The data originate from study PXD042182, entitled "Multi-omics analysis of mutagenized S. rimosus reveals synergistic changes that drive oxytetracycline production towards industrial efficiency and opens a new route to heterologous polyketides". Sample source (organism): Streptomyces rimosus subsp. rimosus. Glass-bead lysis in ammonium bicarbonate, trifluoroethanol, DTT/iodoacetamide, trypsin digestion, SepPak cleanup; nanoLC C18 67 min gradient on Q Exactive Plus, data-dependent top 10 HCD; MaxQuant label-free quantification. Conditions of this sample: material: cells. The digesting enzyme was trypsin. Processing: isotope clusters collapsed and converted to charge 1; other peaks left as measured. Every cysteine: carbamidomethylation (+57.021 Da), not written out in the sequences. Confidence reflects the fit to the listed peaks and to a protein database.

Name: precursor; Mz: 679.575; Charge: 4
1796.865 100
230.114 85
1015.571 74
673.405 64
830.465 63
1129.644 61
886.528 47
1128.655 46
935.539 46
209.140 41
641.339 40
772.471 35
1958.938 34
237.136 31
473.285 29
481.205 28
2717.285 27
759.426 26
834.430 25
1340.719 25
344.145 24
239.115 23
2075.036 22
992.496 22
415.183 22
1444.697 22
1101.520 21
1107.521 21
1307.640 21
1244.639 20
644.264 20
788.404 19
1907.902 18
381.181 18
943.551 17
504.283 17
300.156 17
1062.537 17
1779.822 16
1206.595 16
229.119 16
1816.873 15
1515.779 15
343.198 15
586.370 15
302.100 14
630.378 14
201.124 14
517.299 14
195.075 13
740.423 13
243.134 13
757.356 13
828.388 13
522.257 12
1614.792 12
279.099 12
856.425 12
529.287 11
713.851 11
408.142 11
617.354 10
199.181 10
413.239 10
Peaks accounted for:
m/z 504.283: y4
m/z 641.339: y5
m/z 788.404: y6
m/z 992.496: y8
m/z 1107.521: y9
m/z 1206.595: y10
m/z 1307.640: y11
m/z 1444.697: y12
m/z 1614.792: y14
m/z 1816.873: y16
m/z 1958.938: y18
m/z 237.136: b2
m/z 644.264: b5
m/z 757.356: b6
m/z 828.388: b7
m/z 713.851: y12-H2O++
m/z 856.425: y15-H2O++
m/z 209.140: a2
m/z 230.114: internal AAS
m/z 343.198: internal LAAS
m/z 408.142: internal YDE
Candidates, best first:
  HVYDELAASDGLHTVDGFFHELSR (0.99)
Modified residues: none
Calculated mass: 2714.2725 Da
Intensity explained: 30%
Bonds covered: 14 of 23
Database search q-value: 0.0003
Order taken from the database: H1-V2, Y3-E5, S9-D10, G11-L12, G17-F18, E21-R24